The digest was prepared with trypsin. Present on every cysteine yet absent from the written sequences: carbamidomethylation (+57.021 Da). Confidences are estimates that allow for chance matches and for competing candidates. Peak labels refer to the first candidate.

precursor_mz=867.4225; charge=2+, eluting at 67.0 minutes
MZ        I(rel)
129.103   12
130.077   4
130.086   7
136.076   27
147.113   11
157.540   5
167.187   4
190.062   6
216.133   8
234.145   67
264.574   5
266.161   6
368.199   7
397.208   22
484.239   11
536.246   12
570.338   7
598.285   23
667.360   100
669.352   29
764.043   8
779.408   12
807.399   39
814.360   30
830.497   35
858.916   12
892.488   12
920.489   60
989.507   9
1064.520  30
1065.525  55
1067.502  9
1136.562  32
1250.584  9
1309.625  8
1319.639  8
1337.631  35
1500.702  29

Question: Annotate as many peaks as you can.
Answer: 147.113 y1, 234.145 y2, 397.208 y3, 484.239 y4, 598.285 y5, 814.360 y7, 536.246 b4, 807.399 b7, 920.489 b8, 1136.562 b10, 1337.631 b12, 1500.702 b13, 129.103 y1-H2O, 130.086 y1-NH3, 216.133 y2-H2O, 1309.625 y12-H2O, 989.507 b9-H2O, 1319.639 b12-H2O, 779.408 a7, 892.488 a8, 858.916 p-NH3²⁺, 136.076 Imm-Y

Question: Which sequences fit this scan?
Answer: RSYEGTLISENSYSK - high, 99%

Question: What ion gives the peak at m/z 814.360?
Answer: For m/z 814.360, the assignment is y7: the last 7 residues (SENSYSK), charge 1+.

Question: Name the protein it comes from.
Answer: Cag pathogenicity island protein (HP0521, Q75X66, Helicobacter pylori), residues 502 to 516; the same sequence is also encoded elsewhere (other genes: 22).

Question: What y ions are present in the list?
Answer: y1, y2, y3, y4, y5 and y7.

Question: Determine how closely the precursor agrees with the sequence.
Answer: With a calculated m/z of 867.4207, the error comes to +2.1 ppm.